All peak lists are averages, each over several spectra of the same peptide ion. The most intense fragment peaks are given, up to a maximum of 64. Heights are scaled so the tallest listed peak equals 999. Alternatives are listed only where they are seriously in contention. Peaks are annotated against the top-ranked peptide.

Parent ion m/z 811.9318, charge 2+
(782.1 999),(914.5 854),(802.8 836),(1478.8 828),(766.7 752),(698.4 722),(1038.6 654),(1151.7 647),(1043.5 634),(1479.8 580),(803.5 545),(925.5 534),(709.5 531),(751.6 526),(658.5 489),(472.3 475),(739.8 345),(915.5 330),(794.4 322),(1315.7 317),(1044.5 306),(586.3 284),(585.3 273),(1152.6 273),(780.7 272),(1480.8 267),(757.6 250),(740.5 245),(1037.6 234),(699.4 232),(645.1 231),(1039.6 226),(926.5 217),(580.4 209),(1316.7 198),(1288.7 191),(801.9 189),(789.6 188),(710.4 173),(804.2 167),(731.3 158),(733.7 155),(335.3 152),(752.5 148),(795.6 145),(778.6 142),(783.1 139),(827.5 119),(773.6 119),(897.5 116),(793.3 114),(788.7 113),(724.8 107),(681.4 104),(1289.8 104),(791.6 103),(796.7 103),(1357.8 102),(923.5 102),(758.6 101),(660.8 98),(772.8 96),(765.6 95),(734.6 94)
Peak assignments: [(472.3, "y3"), (580.4, "b2"), (585.3, "y4"), (645.1, "b8(2+)"), (658.5, "y9(2+)"), (681.4, "a3 or y5-NH3"), (698.4, "y5"), (699.4, "y5 iso1"), (709.5, "b3"), (710.4, "b3 iso1"), (778.6, "b4-H2O"), (802.8, "precursor-H2O(2+)"), (827.5, "y6"), (897.5, "a5 or y7-NH3"), (914.5, "y7"), (915.5, "y7 iso1"), (925.5, "b5"), (926.5, "b5 iso1"), (1038.6, "b6"), (1039.6, "b6 iso1"), (1043.5, "y8"), (1044.5, "y8 iso1"), (1151.7, "b7"), (1152.6, "b7 iso1"), (1288.7, "b8"), (1289.8, "b8 iso1"), (1315.7, "y9"), (1316.7, "y9 iso1")]
Shortlist:
1. (+144.10)-YK(+144.10)ESELIHC(+57.02)R (99%)
Modified residues: an iTRAQ 4-plex tag on the N-terminus, an iTRAQ 4-plex tag on K2 and carbamidomethylation on C9; Intensity explained: 52%; Protein: Chlorophyll a-b binding protein 6, chloroplastic (LHCA1, Q01667); Residues the ladder does not order: C9-R10

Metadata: Organism of origin: Arabidopsis thaliana. Precursors were fragmented using CID. Expect fragment mass errors of up to 0.5 m/z.